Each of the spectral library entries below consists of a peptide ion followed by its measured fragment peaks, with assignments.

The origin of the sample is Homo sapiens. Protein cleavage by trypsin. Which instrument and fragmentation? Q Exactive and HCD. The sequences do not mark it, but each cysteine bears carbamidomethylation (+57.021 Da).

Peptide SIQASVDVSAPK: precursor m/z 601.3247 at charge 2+
84.045	25	immonium Q-NH3
84.081	49	immonium K-NH3
86.097	100	immonium L/I
87.056	8	?
89.060	9	?
97.042	5	?
101.071	26	immonium Q
102.055	15	?
110.072	32	?
112.087	5	?
115.087	4	?
120.081	20	?
127.087	5	?
129.066	7	?
129.102	77	y1-H2O
130.086	15	y1-NH3
133.043	4	?
133.086	6	?
136.076	26	?
141.102	7	?
143.118	7	?
147.113	20	y1
155.081	9	?
158.092	5	?
159.077	5	?
159.092	7	?
171.113	4	?
173.092	4	?
173.129	42	a2
175.119	22	?
183.113	6	b2-H2O
183.149	8	?
185.092	4	?
185.128	4	?
197.128	7	?
200.139	5	?
201.123	15	b2
210.025	12	?
211.144	8	?
213.087	10	?
214.118	7	?
215.138	5	?
226.118	7	?
226.155	6	y2-H2O
228.133	5	?
235.145	4	?
240.134	4	internal ASV-H2O
242.150	6	?
244.165	20	y2
258.145	6	internal ASV
312.155	5	b3-NH3
324.128	5	?
329.183	4	b3
390.210	5	?
402.237	5	y4
423.194	5	?
560.316	8	?
583.214	5	?
586.326	7	?
616.329	6	y6
689.357	5	?
790.408	8	?
802.427	7	y8
873.466	8	y9
Est. probability: 99%